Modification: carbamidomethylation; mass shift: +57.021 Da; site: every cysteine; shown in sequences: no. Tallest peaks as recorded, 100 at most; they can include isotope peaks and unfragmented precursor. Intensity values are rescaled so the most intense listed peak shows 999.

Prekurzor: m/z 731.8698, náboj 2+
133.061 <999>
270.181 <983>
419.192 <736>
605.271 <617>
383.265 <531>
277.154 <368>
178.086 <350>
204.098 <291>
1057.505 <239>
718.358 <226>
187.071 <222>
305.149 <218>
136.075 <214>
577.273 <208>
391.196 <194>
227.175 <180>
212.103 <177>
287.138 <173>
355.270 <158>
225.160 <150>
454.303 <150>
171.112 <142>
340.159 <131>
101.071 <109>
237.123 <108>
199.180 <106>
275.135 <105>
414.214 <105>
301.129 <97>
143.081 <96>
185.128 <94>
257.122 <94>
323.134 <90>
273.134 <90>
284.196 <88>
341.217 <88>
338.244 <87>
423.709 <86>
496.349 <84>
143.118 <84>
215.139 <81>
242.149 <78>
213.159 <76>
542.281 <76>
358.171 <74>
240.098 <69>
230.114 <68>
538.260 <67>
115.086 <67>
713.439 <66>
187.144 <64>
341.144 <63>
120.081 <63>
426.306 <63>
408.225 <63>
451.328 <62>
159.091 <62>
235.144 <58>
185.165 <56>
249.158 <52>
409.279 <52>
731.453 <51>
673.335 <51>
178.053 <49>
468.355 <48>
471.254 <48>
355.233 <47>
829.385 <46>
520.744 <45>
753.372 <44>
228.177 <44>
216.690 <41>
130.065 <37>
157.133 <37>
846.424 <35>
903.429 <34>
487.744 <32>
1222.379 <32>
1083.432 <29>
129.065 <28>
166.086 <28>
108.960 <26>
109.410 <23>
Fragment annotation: 133.061 is y1, 204.098 is y2, 275.135 is y3, 305.149 is b2, 419.192 is b3, 605.271 is b4, 718.358 is b5, 187.071 is y2-NH3, 257.122 is y3-H2O, 471.254 is y5-H2O, 287.138 is b2-H2O, 829.385 is b6-NH3, 1057.505 is b8-H2O, 178.086 is a1, 277.154 is a2, 391.196 is a3, 577.273 is a4, 115.086 is int(AA-CO), 143.081 is int(AA), 157.133 is int(IA-CO), 185.128 is int(IA), 187.144 is int(TI-CO), 212.103 is int(QT-H2O), 215.139 is int(TI), 230.114 is int(QT), 242.149 is int(IQ), 273.134 is int(NW-CO), 301.129 is int(NW), 340.159 is int(QQT-H2O), 358.171 is int(QQT), 414.214 is int(NWI), 101.071 is imm. Q, 136.075 is imm. Y, 159.091 is imm. W
Ranked matches:
- (+42.01)-YVNWIQQTIAAN (fairly confident, 90%)
Modifications: acetylation on the N-terminus | Formula: C67H99N17O20 | Bond coverage: 7 of 11 | Neutral mass: 1461.725 Da | Residues the ladder does not order: Y1-V2, Q6-I9

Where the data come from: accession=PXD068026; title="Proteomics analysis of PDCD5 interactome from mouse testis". Derived from Mus musculus. The sample: material: testis; genotype: wild type; extract: PDCD5 immunoprecipitate. Peptides were produced with trypsin as the protease. Analysis was carried out on Q Exactive Plus. Fragments with a clear isotope pattern were recalculated as singly charged ions.